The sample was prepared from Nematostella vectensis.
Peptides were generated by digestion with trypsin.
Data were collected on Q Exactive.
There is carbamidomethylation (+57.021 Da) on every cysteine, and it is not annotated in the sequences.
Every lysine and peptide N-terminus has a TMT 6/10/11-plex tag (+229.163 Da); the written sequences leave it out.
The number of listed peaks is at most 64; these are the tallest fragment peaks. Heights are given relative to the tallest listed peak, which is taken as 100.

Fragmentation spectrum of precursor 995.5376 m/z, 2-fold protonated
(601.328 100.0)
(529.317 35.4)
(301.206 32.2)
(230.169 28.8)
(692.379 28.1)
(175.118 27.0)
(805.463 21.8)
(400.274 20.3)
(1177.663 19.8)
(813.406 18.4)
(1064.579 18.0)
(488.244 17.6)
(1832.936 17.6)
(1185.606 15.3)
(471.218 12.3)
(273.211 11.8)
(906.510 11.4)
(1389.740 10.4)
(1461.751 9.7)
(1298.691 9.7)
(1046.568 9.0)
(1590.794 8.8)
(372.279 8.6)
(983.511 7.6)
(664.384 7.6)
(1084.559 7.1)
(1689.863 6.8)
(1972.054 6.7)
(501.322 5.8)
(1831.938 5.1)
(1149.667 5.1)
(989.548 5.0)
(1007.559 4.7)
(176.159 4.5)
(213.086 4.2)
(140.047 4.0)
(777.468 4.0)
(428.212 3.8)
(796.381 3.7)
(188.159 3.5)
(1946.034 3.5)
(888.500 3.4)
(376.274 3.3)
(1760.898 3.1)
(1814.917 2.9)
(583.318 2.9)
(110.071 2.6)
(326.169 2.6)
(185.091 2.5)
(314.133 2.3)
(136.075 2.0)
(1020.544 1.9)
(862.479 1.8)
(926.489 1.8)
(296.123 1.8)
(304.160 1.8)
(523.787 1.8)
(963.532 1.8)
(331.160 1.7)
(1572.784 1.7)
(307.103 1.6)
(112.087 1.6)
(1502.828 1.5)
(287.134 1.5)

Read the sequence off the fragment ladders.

The neutral mass is 1989.061 Da for the 2+ precursor at m/z 995.5376.

Reading from the C-terminal end, the y series starts at water plus a proton (19.018):
y1 175.118: +156.100 = R
y2 304.160: +129.042 = E
y4 488.244: +184.084 = a gap (could be P + S, in either order)
y5 601.328: +113.084 = L/I
y7 813.406: +212.078 = a gap (could be D + P, in either order)
y8 926.489: +113.083 = L/I
y9 983.511: +57.022 = G
y10 1084.559: +101.048 = T
y11 1185.606: +101.047 = T
y12 1298.691: +113.085 = L/I
y13 1461.751: +163.060 = Y
y14 1590.794: +129.043 = E
y15 1689.863: +99.069 = V
Difference between MH+ and the last y ion: 300.20 = A with the terminal +229.16

b series | from N-terminus | start H+ (1.007):
b1 301.206: +300.199 = A with the terminal +229.16
b2 400.274: +99.068 = V
b3 529.317: +129.043 = E
b4 692.379: +163.062 = Y
b5 805.463: +113.084 = L/I
b6 906.510: +101.047 = T
b7 1007.559: +101.049 = T
b8 1064.579: +57.020 = G
b9 1177.663: +113.084 = L/I
b11 1389.740: +212.077 = a gap (could be D + P, in either order)
b12 1502.828: +113.088 = L/I

From these steps alone: AVEYLTTGL[gap 212.077]L[gap 184.084]ER. Read L as L or I.

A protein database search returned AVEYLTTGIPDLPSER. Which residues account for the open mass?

- PD: calculated 212.080, observed 212.077
- PS: calculated 184.085, observed 184.084
Peptide mass: 1989.062 Da (calculated).

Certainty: 0.99
Fragment matches:
Imm-R-17 112.087
Imm-Y 136.075
y1 175.118
internal-PS 185.091
internal-PD 213.086
tag ion 230.169
a1 273.211
y2-17 287.134
internal-PSE-18 296.123
b1 301.206
y2 304.160
internal-PSE 314.133
internal-IPD 326.169
a2 372.279
b2 400.274
y4-17 471.218
y4 488.244
a3 501.322
b3 529.317
y5-18 583.318
y5 601.328
a4 664.384
b4 692.379
a5 777.468
y7-17 796.381
b5 805.463
y7 813.406
b6-18 888.500
b6 906.510
y8 926.489
y9 983.511
b7-18 989.548
b7 1007.559
b8-18 1046.568
b8 1064.579
y10 1084.559
a9 1149.667
b9 1177.663
y11 1185.606
y12 1298.691
b11 1389.740
y13 1461.751
b12 1502.828
y14-18 1572.784
y14 1590.794
y15 1689.863